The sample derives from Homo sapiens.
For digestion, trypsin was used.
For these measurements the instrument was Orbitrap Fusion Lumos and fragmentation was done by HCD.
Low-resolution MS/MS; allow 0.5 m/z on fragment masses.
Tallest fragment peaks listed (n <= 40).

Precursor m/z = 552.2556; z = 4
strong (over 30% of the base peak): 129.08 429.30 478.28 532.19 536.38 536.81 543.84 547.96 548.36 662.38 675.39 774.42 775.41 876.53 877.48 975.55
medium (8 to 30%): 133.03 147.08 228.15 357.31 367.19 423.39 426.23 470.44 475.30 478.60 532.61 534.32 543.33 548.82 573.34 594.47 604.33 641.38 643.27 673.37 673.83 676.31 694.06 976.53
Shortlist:
1) KC[+57.0215]HFC[+57.0215]QSISHM[+15.9949]VASC[+57.0215]PLK (confident)
Calculated mass: 2204.9952 Da
Precursor mass error: -0.8 ppm
Cleavages seen: 9 of 17
Precursor neutral mass: 2204.993 Da
Peak identities:
147.08  y1+
357.31  y3+
604.33  y5+
675.39  y6+
774.42  y7+
673.37  y12++
594.47  y15+++
426.23  b3+
367.19  b5++
643.27  b10++
429.30  b10+++
478.28  b11+++
129.08  y1-H2O+
573.34  b4+ or y10++
547.96  prec-H2O++++
676.31  y6+ M+1